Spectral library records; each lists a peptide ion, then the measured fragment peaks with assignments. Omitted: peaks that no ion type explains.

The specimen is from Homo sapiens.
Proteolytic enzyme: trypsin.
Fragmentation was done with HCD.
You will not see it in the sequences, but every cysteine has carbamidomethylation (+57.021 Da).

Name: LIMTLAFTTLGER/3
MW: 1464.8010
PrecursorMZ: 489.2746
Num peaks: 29
120.081 71 immonium F
157.133 5 internal LA-CO
158.092 7 y(1)-NH3
175.119 26 y(1)
185.128 4 internal LA
187.144 22 internal TL-CO
199.180 76 a(2)
203.103 4 internal TT
205.100 6 internal MT-CO
215.085 21 internal MT-H2O
215.139 20 internal TL
227.174 32 b(2)
233.095 9 internal MT
245.130 5 internal IM
286.175 7 internal TLA
328.170 28 internal IMT-H2O
344.156 8 y(3)-NH3
346.177 8 internal IMT
361.183 100 y(3)
441.252 6 b(4)-H2O
457.239 5 y(4)-NH3
474.267 60 y(4)
575.314 59 y(5)
625.369 7 b(6)-H2O
676.363 50 y(6)
805.422 20 y(7)-H2O
823.431 21 y(7)
876.458 21 y(8)-H2O
894.461 16 y(8)
Confidence in the match: 0.99

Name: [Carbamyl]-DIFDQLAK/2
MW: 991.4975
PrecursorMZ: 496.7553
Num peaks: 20
101.071 22 immonium Q
120.081 73 immonium F
129.102 100 y(1)-H2O
130.086 28 y(1)-NH3
131.045 16 a(1)
147.113 47 y(1)
159.040 16 b(1)
200.139 7 y(2)-H2O
201.123 61 y(2)-NH3
218.150 24 y(2)
244.129 10 a(2)
272.124 15 b(2)
331.234 14 y(3)
357.176 14 internal DQL
391.160 33 internal FDQ
442.266 9 y(4)-NH3
459.291 12 y(4)
504.244 9 internal IFDQ
574.319 33 y(5)
721.387 66 y(6)
Confidence in the match: 0.99

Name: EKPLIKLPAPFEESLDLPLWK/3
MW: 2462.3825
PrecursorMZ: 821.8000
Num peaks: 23
102.055 5 a(1)
120.081 26 immonium F
129.102 100 y(1)-H2O
130.086 6 y(1)-NH3
147.112 10 y(1)
159.091 13 immonium W
169.097 6 b(3)-H2O 2+
240.134 30 b(2)-H2O
258.145 4 b(2)
324.228 13 internal PLI
333.192 17 y(2)
374.169 7 internal PFE
397.221 4 internal PLW
452.323 9 internal KPLI
503.210 5 internal PFEE
543.329 27 y(4)
565.408 12 internal PLIKL
656.414 11 y(5)
771.435 8 y(6)
804.537 5 b(7)-H2O
971.555 7 y(8)
1229.633 4 y(10)
1641.855 5 y(14)
Confidence in the match: 0.99

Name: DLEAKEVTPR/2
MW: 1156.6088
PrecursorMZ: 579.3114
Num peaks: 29
102.055 15 immonium E
175.119 37 y(1)
200.139 23 internal AK
201.123 100 a(2)
215.139 19 internal LE-CO
229.117 49 b(2)
243.134 19 internal LE
255.146 9 y(2)-NH3
272.173 9 y(2)
314.173 9 internal LEA
329.183 7 internal EAK
358.159 30 b(3)
365.219 8 y(6) 2+
373.217 8 y(3)
400.734 18 y(7) 2+
429.198 8 b(4)
456.251 23 y(8)-H2O 2+
465.254 14 y(8) 2+
472.288 27 y(4)
521.799 23 y(9) 2+
557.294 15 b(5)
570.305 27 p-H2O 2+
570.803 30 p-NH3 2+
601.332 74 y(5)
668.326 8 b(6)-H2O
686.340 9 b(6)
729.429 36 y(6)
800.462 56 y(7)
929.505 43 y(8)
Confidence in the match: 0.99